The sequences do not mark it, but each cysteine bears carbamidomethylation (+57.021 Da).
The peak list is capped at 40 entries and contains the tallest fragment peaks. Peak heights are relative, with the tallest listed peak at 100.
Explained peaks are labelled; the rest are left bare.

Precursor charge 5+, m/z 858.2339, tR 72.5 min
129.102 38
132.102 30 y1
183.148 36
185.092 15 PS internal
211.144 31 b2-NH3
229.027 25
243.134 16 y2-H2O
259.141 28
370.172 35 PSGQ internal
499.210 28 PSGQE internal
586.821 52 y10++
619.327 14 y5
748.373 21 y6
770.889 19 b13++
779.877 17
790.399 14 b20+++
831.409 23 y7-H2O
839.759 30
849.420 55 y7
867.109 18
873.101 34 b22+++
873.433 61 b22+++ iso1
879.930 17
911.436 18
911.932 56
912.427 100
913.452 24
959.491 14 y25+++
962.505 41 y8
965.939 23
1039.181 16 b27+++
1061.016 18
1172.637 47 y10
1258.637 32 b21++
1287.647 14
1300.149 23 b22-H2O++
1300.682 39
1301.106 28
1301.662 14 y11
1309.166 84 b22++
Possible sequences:
  KVLEEEKEAINQETVQQRDTFTPSGQEPILTEKETEL (prob. 90%)
Molecular formula: C184H300N48O69; Calculated mass: 4286.1442 Da; Precursor mass error: -2.6 ppm; Backbone bonds with an ion: 12 of 36; Protein match: Microtubule-associated protein 2 (MAP2, P11137); Position in protein: 406-442; Organism: Homo sapiens; Neutral mass: 4286.133 Da; Stretches of unproven order: K1-Q12, T14-T20, P23-Q26, P28-I29, K33-E36

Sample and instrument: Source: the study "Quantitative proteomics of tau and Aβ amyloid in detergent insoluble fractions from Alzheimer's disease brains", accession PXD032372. Species sampled: Homo sapiens. Digestion: Lys-N. Peptides were fragmented with HCD and the spectra were recorded on Orbitrap Eclipse.